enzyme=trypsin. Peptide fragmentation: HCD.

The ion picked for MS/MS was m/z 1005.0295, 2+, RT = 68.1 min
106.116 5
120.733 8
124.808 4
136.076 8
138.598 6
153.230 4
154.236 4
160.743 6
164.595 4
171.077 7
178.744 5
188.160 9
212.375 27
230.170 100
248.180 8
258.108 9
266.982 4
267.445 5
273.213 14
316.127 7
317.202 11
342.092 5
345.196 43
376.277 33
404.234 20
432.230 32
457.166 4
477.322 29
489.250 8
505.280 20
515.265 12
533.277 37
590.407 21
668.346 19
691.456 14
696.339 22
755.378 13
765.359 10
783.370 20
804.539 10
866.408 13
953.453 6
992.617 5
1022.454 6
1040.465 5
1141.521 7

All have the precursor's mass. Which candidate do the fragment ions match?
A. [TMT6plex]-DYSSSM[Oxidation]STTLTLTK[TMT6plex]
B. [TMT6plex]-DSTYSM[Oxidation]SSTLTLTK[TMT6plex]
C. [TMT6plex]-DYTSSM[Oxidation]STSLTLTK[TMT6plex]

Best fit: B

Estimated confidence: 0.99
Peak assignments:
  376.277 y1 +K[TMT6plex]
  477.322 y2 +T
  590.407 y3 +L
  691.456 y4 +T
  804.539 y5 +L
  992.617 y7 +ST
  345.196 b1 +[TMT6plex]-D
  432.230 b2 +S
  533.277 b3 +T
  696.339 b4 +Y
  783.370 b5 +S
  515.265 b3-H2O
  765.359 b5-H2O
  866.408 b6-CH4SO
  1040.465 b8-CH4SO
  1141.521 b9-CH4SO
  317.202 a1
  404.234 a2
  505.280 a3
  668.346 a4
  755.378 a5
  136.076 immonium Y
  230.170 intact tag